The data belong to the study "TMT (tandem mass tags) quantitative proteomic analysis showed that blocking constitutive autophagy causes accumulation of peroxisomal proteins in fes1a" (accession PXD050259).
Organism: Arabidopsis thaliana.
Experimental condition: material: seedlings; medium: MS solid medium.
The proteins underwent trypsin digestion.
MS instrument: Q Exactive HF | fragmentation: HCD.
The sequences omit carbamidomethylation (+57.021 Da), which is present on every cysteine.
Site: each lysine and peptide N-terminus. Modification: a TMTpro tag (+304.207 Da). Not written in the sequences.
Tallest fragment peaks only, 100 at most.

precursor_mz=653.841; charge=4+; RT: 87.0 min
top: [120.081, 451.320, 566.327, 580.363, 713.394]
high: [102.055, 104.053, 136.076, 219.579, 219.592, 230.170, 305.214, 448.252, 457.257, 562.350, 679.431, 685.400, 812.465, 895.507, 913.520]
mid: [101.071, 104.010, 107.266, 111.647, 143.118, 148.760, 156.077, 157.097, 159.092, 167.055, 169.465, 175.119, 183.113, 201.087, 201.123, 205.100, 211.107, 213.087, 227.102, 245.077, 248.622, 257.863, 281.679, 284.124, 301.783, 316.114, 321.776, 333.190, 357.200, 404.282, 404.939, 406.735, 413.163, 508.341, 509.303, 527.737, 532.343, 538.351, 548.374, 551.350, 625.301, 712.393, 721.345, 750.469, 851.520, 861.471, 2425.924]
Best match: GFGFVTMSSVDEAETAVEK
Confidence in the match: firm
Formula: C103[13C]14H184N22[15N]4O38S
Backbone bonds with an ion: 9 of 18
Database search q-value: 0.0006
Observed mass: 2611.335 Da
Ion assignments:
102.055 imm E
104.053 imm M
120.081 imm F
183.113 internal VT-H2O
201.087 internal EA
201.123 internal VT
245.077 internal DE
281.679 y2-H2O^2+
305.214 tag ion
316.114 internal DEA
451.320 y1
509.303 b2
562.350 y2-H2O
566.327 b3
580.363 y2
679.431 y3
685.400 a4
713.394 b4
750.469 y4
812.465 b5
851.520 y5
895.507 b6-H2O